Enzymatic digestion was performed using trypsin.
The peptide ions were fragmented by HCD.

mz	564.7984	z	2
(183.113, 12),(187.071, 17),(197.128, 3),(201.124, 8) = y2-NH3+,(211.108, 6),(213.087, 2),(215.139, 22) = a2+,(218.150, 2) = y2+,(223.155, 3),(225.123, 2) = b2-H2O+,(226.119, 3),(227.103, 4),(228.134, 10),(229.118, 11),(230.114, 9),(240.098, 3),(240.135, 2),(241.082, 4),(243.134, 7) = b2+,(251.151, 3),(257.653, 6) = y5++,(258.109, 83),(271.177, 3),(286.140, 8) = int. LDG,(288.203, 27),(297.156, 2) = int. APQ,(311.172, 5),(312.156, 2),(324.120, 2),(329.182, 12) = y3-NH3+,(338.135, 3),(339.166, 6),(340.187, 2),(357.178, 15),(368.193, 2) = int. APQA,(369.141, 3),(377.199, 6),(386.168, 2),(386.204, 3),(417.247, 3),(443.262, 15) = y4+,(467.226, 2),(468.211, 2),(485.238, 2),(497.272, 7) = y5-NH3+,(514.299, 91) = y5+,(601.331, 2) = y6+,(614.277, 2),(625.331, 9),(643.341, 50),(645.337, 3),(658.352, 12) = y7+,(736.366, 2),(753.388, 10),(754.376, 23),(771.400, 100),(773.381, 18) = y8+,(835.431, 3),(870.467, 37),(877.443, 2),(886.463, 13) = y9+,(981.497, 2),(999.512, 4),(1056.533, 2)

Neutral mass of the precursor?
The m/z less the proton mass (1.00728), all multiplied by 2, is 1127.582 Da.

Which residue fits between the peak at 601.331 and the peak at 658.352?
Gap: 57.021 | Match: glycine (G) | Residue mass: 57.021

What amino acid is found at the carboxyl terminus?
K, lysine.

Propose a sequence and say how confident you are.
EILDGSAPQAK
P(correct): 99%
Close rivals: none found

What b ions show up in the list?
b2.

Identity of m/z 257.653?
The identity of the m/z 257.653 peak is y5++: the last 5 residues (APQAK), charge 2+.

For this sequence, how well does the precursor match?
Calculated m/z: 564.7984; error: 0.0 ppm.

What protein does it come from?
Anthranilate phosphoribosyltransferase (trpD, Q8KC17), residues 281 to 291.